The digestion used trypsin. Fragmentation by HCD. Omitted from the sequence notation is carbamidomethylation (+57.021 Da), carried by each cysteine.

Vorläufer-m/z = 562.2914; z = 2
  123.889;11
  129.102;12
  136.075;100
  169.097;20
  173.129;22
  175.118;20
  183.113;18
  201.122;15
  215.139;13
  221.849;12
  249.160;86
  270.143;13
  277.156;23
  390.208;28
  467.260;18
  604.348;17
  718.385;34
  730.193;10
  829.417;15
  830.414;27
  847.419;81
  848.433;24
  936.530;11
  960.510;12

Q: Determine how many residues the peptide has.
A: The peptide is 9 residues long.

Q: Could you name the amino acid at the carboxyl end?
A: That is arginine (R).

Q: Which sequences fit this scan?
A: YLENTITNR
Match probability: 0.99

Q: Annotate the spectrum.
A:
- Imm-Y, 136.075
- y1, 175.118
- internal TI, 215.139
- a2, 249.160
- b2, 277.156
- y3, 390.208
- y5, 604.348
- y6, 718.385
- y7-H2O, 829.417
- y7-NH3, 830.414
- y7, 847.419
- y8, 960.510

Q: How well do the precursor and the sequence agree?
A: The theoretical value, m/z 562.2907, yields a relative error of +1.2 ppm.